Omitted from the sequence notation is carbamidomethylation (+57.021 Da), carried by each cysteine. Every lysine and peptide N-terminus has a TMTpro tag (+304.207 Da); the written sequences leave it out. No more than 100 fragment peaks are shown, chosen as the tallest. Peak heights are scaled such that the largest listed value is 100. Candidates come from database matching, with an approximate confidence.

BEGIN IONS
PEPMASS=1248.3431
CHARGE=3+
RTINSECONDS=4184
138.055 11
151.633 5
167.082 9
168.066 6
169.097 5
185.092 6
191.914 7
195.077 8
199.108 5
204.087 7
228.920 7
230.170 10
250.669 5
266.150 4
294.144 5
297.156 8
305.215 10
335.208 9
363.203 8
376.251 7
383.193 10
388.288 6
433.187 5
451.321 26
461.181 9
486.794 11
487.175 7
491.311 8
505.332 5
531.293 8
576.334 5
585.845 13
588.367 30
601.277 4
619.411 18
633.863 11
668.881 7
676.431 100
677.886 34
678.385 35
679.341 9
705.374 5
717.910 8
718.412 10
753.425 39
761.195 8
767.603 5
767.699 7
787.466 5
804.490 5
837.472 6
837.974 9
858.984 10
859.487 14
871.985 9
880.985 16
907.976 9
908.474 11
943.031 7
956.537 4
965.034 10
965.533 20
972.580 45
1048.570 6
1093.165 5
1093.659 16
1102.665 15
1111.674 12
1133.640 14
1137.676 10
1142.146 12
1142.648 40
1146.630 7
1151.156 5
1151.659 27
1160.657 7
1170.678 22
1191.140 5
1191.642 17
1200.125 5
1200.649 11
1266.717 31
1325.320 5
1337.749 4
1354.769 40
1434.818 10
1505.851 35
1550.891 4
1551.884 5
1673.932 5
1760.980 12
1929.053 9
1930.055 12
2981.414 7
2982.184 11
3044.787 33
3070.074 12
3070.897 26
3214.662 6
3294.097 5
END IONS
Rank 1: AAEEKEPAAPASPAPS(ph)PVPSPTPAQPQK [firm]
Calculated mass: 3741.9800 Da; Intensity explained: 59%; Order not fixed by the main ion series: A2-E3, P7-A8, P10-A11, P13-A14, P15-S16, P17-V18, P19-S20, P21-T22, P23-A24, P26-Q27
Annotated peaks: 451.32 (y1); 676.43 (y3); 804.49 (y4); 972.58 (y6); 486.79 (y6^2); 1170.68 (y8); 585.85 (y8^2); 1354.77 (y10); 677.89 (y10^2); 1550.89 (y12); 907.98 (y14^2); 376.25 (b1); 576.33 (b3); 705.37 (b4); 1137.68 (b5); 1266.72 (b6); 633.86 (b6^2); 1434.82 (b8); 717.91 (b8^2); 1505.85 (b9); 753.43 (b9^2); 1673.93 (b11); 837.47 (b11^2); 1760.98 (b12); 880.99 (b12^2); 1929.05 (b14); 965.03 (b14^2); 787.47 (y4-NH3); 1337.75 (y10-NH3); 668.88 (y10-H2O^2); 718.41 (y11-H2O^2); 858.98 (y14-H3PO4^2); 943.03 (y16-H3PO4^2); 871.99 (b12-H2O^2); 167.08 (internal SP-H2O); 169.10 (internal PA); 185.09 (internal SP); 199.11 (internal PT); 266.15 (internal PAP); 297.16 (internal PAQ); 383.19 (internal PSPT); 461.18 (internal PS(ph)PV); 305.22 (intact tag); 678.39 (y10^2 M+1); 837.97 (b11^2 M+1); 859.49 (y14-H3PO4^2 M+1); 908.47 (y14^2 M+1); 965.53 (b14^2 M+1); 1551.88 (y12 M+1); 1930.06 (b14 M+1)

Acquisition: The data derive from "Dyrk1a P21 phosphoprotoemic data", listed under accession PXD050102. Source species: Mus musculus. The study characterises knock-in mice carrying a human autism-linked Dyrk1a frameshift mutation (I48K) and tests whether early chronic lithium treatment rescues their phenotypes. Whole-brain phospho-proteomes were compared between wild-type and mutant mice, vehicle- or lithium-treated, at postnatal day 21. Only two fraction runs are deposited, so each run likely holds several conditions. Sample details: material: whole brain; time: postnatal day 21; extract: phosphopeptide immunoaffinity enrichment. Protease: trypsin. Tandem mass spectra were obtained on Orbitrap Fusion by means of HCD fragmentation.